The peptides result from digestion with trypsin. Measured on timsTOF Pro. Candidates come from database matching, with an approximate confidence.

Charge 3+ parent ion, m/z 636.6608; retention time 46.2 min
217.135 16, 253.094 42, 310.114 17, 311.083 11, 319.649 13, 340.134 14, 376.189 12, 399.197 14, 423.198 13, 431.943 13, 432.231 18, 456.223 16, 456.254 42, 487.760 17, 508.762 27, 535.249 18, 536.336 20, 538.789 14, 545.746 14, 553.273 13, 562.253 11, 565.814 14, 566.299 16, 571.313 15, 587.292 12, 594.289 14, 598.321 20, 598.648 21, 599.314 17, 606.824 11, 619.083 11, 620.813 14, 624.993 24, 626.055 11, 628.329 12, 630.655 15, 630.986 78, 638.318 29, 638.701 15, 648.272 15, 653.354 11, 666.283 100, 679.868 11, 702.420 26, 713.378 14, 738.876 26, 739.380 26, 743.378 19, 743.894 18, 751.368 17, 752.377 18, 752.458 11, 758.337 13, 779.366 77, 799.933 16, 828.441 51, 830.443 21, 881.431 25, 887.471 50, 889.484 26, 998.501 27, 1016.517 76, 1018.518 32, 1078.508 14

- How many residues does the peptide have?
  Number of residues: 17.

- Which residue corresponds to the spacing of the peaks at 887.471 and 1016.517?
  The step is 129.046; glutamate (E) has residue mass 129.043 and matches it.

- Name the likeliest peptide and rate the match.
  DHGLENLIEGELRPGMK - 99%

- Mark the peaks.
  b2 at 253.094, b3 at 310.114, b4 at 423.198, y4 at 432.231, internal GELR at 456.254, y9^2 at 508.762, precursor-H2O^3 at 630.655, precursor-NH3^3 at 630.986, b6-H2O at 648.272, b6 at 666.283, b13^2 at 738.876, b13^2 M+1 at 739.380, y13^2 at 743.378, a7 at 751.368, b7 at 779.366, y14^2 at 799.933, y15^2 at 828.441, y7 at 830.443, b16^2 at 881.431, y8 at 887.471, y9-H2O at 998.501, y9 at 1016.517, b10 at 1078.508

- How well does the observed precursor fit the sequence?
  Calc. m/z 636.6596, error +1.8 ppm.

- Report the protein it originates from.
  Orotate phosphoribosyltransferase (pyrE, A0A5C6L1X4), residues 102 to 118.

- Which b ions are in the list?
  b2, b3, b4, b6, b7, b10, b13 and b16.

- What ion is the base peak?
  m/z 666.283 = b6; the first 6 residues (DHGLEN), charge 1+.